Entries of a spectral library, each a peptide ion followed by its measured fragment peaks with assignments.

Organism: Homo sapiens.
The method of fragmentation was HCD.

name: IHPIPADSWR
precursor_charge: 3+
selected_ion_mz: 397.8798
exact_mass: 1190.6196
mass: [110.071, 115.087, 116.070, 120.081, 141.102, 158.092, 159.091, 166.061, 169.097, 175.071, 175.118, 178.134, 183.149, 211.143, 217.149, 223.154, 224.619, 234.123, 235.119, 246.123, 251.149, 258.668, 263.113, 265.675, 274.118, 279.673, 282.667, 284.123, 295.011, 301.194, 302.198, 305.990, 319.211, 320.207, 327.145, 330.191, 343.139, 344.170, 348.202, 357.170, 359.689, 361.197, 366.176, 379.232, 414.175, 430.218, 431.200, 433.291, 448.229, 452.721, 461.286, 487.301, 494.260, 501.248, 516.294, 545.245, 546.237, 563.256, 606.316, 616.281, 629.374, 634.292, 713.333, 731.345]
y: [10, 4, 2, 3, 6, 5, 11, 18, 5, 2, 22, 2, 22, 6, 20, 7, 3, 21, 5, 5, 83, 2, 16, 24, 5, 12, 2, 17, 3, 3, 3, 8, 2, 4, 3, 8, 2, 9, 21, 5, 3, 22, 11, 6, 2, 3, 3, 17, 75, 2, 100, 2, 2, 8, 2, 12, 6, 91, 2, 12, 5, 44, 7, 14]
assignment: ["immonium H", null, null, null, "int(PA-CO)", "y1-NH3+", "immonium W", null, "int(PA)", null, "y1+", null, "int(PI-CO)", "int(PI)", null, "a2+", "y3++", null, "int(HP)", "int(SW-CO)", "b2+", null, null, null, "int(SW)", "b5++", null, "int(PAD)", null, null, null, null, null, "a3+", null, "b3-H2O+", null, "y2-NH3+", "b3+", "y6-H2O++", null, "y2+", "y6++", "int(PIPA)", null, "y3-H2O+", "y3-NH3+", "a4+", "y3+", null, "b4+", null, "int(PIPAD)", null, null, "y4-H2O+", null, "y4+", null, "y5-H2O+", "b6+", "y5+", "y6-H2O+", "y6+"]
P(correct): 99%

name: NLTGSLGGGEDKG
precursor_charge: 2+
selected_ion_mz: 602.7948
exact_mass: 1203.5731
mass: [129.103, 130.086, 131.082, 138.091, 147.113, 155.118, 159.077, 183.113, 185.165, 200.140, 201.124, 204.135, 211.109, 213.124, 226.119, 228.135, 229.119, 244.130, 258.146, 262.140, 267.146, 311.172, 312.156, 319.162, 329.183, 333.179, 341.183, 344.147, 368.195, 416.143, 480.227, 505.228, 533.272, 544.237, 549.298, 549.630, 550.299, 551.285, 562.247, 568.309, 569.303, 587.348, 593.250, 593.799, 594.294, 619.270, 642.864, 651.865, 659.304, 700.856, 709.384, 709.882, 732.355, 750.392, 764.893, 773.904, 819.391, 823.439, 876.406, 959.449, 977.456, 993.478, 1100.516, 1101.545]
y: [18, 6, 23, 5, 10, 10, 25, 17, 6, 100, 4, 4, 9, 11, 6, 47, 6, 4, 9, 8, 6, 5, 4, 7, 12, 6, 3, 4, 4, 4, 4, 4, 3, 4, 3, 7, 5, 5, 13, 4, 3, 6, 5, 6, 5, 36, 4, 6, 3, 4, 8, 13, 11, 6, 7, 16, 11, 16, 44, 6, 81, 7, 7, 4]
assignment: [null, null, "int(TG-CO)", null, null, null, "int(TG)", "int(SL-H2O)", null, "a2+", "int(SL)", "y2+", "b2-NH3+", null, null, "b2+", null, "int(DK)", "int(GSL)", null, null, "b3-H2O+", "b3-NH3+", "y3+", "b3+", null, null, null, "b4-H2O+", null, "y11-H2O++", "y5+", null, "y6-H2O+", null, null, null, null, "y6+", "b6-H2O+", null, null, null, null, null, "y7+", null, null, null, null, null, null, "y8+", null, null, null, "y9+", null, "y10+", "y11-H2O+", "y11+", null, null, null]
P(correct): 99%

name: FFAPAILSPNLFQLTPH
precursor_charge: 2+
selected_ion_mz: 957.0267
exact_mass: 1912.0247
mass: [136.076, 141.102, 147.113, 156.077, 169.097, 169.134, 169.663, 174.040, 175.119, 183.148, 186.123, 187.321, 197.131, 199.180, 201.123, 204.515, 227.174, 234.170, 235.119, 240.134, 242.149, 253.129, 254.186, 267.147, 282.181, 294.184, 295.145, 316.167, 325.187, 325.223, 353.218, 354.177, 366.180, 367.270, 369.214, 395.262, 423.234, 467.253, 482.298, 500.287, 534.268, 600.317, 619.355, 647.349, 687.338, 713.402, 760.440, 796.416, 800.425, 814.449, 830.453, 837.445, 883.449, 902.477, 996.587, 1066.567, 1153.608, 1154.600, 1266.696, 1267.682, 1379.761, 1451.865, 1547.862]
y: [5, 27, 5, 32, 97, 4, 4, 4, 14, 4, 6, 4, 5, 4, 7, 5, 6, 6, 36, 27, 12, 66, 10, 55, 100, 5, 62, 10, 11, 11, 23, 14, 15, 13, 12, 32, 9, 7, 14, 10, 22, 11, 8, 25, 8, 9, 8, 10, 25, 25, 10, 10, 22, 9, 9, 68, 63, 67, 62, 46, 27, 9, 13]
assignment: [null, null, null, "y1+", null, null, null, null, null, null, null, null, null, null, null, null, null, null, "y2-H2O+", "int(APA)", null, "y2+", null, "a2+", "int(PAI)", null, "b2+", "int(FAP)", "int(PNL)", null, "int(APAI)", "y3+", "b3+", null, null, "int(PAIL)", null, "y4+", "int(PAILS)", null, "b5+", "int(PNLFQ)", "a6+", "b6+", null, "int(PNLFQL)", "b7+", null, null, null, null, null, null, null, null, "y9+", "y10+", null, "y11+", null, "y12+", null, "y14+"]
P(correct): 90%